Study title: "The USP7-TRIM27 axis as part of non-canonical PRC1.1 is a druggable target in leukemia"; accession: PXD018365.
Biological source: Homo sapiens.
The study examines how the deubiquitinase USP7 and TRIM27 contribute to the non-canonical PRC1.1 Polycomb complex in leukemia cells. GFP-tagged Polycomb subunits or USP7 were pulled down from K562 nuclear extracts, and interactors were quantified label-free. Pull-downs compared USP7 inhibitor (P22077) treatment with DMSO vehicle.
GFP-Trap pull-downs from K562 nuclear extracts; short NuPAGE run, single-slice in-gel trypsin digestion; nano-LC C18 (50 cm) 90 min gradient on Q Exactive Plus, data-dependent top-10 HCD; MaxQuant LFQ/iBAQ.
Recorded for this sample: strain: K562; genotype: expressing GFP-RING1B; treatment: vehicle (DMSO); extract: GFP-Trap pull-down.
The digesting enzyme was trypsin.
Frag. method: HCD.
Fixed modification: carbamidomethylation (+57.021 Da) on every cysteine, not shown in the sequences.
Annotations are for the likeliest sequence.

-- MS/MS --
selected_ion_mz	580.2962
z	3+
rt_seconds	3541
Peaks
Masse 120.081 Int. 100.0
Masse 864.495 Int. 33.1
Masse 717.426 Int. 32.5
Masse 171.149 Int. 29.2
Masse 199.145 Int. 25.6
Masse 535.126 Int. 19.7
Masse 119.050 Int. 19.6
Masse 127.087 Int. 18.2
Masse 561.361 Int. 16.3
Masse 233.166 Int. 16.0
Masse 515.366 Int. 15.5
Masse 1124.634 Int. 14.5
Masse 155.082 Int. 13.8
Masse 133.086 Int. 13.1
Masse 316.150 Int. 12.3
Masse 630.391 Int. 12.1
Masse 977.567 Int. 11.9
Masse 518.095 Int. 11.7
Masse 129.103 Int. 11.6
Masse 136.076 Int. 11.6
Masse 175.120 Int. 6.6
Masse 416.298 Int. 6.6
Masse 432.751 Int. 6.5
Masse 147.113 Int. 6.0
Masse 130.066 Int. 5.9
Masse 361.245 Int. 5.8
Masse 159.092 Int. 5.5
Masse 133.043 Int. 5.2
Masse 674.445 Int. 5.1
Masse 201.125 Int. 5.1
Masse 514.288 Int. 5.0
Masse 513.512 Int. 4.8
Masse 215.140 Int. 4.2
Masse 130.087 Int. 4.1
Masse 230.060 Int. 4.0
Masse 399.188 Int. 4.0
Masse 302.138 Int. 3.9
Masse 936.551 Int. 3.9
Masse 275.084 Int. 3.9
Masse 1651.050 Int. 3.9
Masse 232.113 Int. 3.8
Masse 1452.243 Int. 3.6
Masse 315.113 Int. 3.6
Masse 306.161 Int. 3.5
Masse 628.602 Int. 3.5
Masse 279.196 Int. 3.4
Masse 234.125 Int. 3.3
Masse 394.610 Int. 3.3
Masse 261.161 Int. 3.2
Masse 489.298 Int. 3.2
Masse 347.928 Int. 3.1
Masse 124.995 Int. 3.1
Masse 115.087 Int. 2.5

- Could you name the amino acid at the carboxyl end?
  Arginine (R).

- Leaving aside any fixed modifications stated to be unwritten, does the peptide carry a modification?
  No, none.

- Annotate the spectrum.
  175.120: y1; 416.298: y3; 515.366: y4; 630.391: y5; 717.426: y6; 864.495: y7; 432.751: y7 2+; 977.567: y8; 489.298: y8 2+; 1124.634: y9; 155.082: b2; 315.113: b3; 127.087: a2; 233.166: internal FL-CO; 261.161: internal FL; 275.084: internal CN; 302.138: internal SDV; 120.081: imm. F; 133.043: imm. C(cam); 159.092: imm. W

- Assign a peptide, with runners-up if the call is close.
  GPCNWFLFSDVLKR (99%)
Further peaks fit a co-eluting peptide: VVVTDVTSNFLTVTIK/3 at m/z 579.33, with 147.113: y1; 199.145: b2; 361.245: y3; 514.288: b5; 561.361: y5; 674.445: y6